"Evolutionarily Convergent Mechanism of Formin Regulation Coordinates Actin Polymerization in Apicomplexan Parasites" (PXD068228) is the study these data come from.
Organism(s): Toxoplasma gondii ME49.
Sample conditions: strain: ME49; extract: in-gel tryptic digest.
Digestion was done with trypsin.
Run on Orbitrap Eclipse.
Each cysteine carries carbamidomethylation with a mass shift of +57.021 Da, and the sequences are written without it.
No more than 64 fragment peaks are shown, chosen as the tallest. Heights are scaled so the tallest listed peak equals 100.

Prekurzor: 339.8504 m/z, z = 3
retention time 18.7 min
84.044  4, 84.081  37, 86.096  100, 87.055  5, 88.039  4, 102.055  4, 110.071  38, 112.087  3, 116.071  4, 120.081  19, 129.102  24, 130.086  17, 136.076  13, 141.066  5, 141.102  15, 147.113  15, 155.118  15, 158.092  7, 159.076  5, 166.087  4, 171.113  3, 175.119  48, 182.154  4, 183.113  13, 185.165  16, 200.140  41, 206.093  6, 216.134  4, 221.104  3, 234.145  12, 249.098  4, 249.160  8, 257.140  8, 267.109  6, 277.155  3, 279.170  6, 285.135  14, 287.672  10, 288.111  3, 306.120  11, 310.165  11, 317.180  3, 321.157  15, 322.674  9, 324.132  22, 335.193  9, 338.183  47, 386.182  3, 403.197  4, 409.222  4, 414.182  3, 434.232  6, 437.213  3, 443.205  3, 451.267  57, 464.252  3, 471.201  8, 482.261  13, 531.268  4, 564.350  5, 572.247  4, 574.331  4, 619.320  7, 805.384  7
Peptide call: VLGEHFTSK [99%]
Modified residues: none | Chemical formula: C46H72N12O14 | Calculated monoisotopic mass: 1016.5291 Da | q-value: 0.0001 | Protein: Elongation factor 2 family protein (TGME49_286080, S8GGS4) | Location: 752-760 | Taxon: Toxoplasma gondii | Observed mass: 1016.529 Da | Stretches of unproven order: V1-L2, G3-E4
Ion assignments: y1 = 147.113, y2 = 234.145, y3 = 335.193, y4 = 482.261, y5 = 619.320, y5++ = 310.165, y7 = 805.384, y7++ = 403.197, y1-H2O = 129.102, y1-NH3 = 130.086, y2-H2O = 216.134, y3-H2O = 317.180, y4-H2O = 464.252, a2 = 185.165, internal-GEH-H2O = 306.120, internal-GEH = 324.132, internal-HFT = 386.182, internal-LGEH = 437.213, internal-GEHF = 471.201, Imm-E-H2O = 84.044, Imm-K-NH3 = 84.081, Imm-L/I = 86.096, Imm-E = 102.055, Imm-H = 110.071, Imm-F = 120.081